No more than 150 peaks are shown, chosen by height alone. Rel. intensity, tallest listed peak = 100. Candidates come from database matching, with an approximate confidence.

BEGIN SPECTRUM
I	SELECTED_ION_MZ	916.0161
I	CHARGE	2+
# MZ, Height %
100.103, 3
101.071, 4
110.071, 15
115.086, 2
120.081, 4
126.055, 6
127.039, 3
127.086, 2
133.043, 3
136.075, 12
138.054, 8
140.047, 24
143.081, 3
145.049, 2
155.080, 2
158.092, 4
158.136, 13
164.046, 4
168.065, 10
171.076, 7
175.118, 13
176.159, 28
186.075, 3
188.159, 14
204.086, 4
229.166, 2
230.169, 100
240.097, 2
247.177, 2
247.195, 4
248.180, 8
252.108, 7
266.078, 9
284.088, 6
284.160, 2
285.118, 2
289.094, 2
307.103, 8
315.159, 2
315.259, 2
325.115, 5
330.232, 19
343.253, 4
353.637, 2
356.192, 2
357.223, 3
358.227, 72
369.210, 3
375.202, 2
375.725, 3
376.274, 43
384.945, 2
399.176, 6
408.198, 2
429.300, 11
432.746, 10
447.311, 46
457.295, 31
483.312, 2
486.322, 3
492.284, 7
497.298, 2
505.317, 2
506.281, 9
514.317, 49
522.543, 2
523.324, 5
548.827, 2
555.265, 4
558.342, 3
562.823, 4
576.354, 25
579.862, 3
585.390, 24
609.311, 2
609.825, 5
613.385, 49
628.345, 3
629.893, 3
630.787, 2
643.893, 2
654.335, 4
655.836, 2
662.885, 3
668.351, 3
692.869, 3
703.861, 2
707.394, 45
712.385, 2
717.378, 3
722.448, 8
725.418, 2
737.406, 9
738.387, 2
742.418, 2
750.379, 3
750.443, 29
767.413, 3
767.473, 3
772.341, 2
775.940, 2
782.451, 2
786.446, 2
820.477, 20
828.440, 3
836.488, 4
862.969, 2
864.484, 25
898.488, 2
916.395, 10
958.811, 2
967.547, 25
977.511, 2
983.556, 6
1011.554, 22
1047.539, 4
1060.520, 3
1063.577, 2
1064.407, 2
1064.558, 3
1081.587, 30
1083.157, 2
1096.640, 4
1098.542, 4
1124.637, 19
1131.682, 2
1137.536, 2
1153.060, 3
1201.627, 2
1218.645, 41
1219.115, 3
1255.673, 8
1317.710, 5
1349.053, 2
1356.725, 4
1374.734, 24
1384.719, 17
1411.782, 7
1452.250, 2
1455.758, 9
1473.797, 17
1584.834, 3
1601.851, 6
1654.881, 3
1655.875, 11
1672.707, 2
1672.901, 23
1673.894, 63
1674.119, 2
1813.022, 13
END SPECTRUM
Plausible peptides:
1. [TMT6plex]-QVGVHNFIMEAK[TMT6plex]: confident
Modified residues: a TMT 6/10/11-plex tag on the N-terminus and a TMT 6/10/11-plex tag on K12
Monoisotopic mass: 1830.0228 Da
Precursor error: -2.8 ppm
Share of listed intensity explained: 65%
Observed mass: 1830.018 Da
Peaks accounted for:
m/z 101.071: imm. Q
m/z 110.071: imm. H
m/z 120.081: imm. F
m/z 230.169: cleaved tag
m/z 252.108: internal-HN
m/z 330.232: a1
m/z 358.227: b1
m/z 375.202: internal-NFI
m/z 376.274: y1
m/z 399.176: internal-HNF
m/z 408.198: internal-GVHN
m/z 429.300: a2
m/z 432.746: b6++
m/z 447.311: y2
m/z 457.295: b2
m/z 486.322: a3
m/z 506.281: b7++
m/z 514.317: b3
m/z 558.342: y3-H2O
m/z 562.823: b8++
m/z 576.354: y3
m/z 585.390: a4
m/z 609.825: y8++
m/z 613.385: b4
m/z 628.345: b9++
m/z 692.869: b10++
m/z 707.394: y4
m/z 722.448: a5
m/z 737.406: y11++
m/z 750.443: b5
m/z 820.477: y5
m/z 836.488: a6
m/z 864.484: b6
m/z 967.547: y6
m/z 983.556: a7
m/z 1011.554: b7
m/z 1063.577: y7-H2O
m/z 1064.558: y7-NH3
m/z 1081.587: y7
m/z 1096.640: a8
m/z 1124.637: b8
m/z 1201.627: y8-NH3
m/z 1218.645: y8
m/z 1255.673: b9
m/z 1317.710: y9
m/z 1356.725: y10-H2O
m/z 1374.734: y10
m/z 1384.719: b10
m/z 1455.758: b11
m/z 1473.797: y11

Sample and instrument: The specimen is from Nematostella vectensis. The sample: material: decellularized mesoglea (extracellular matrix). Digestion enzyme: trypsin. Mass spectrometer: Q Exactive.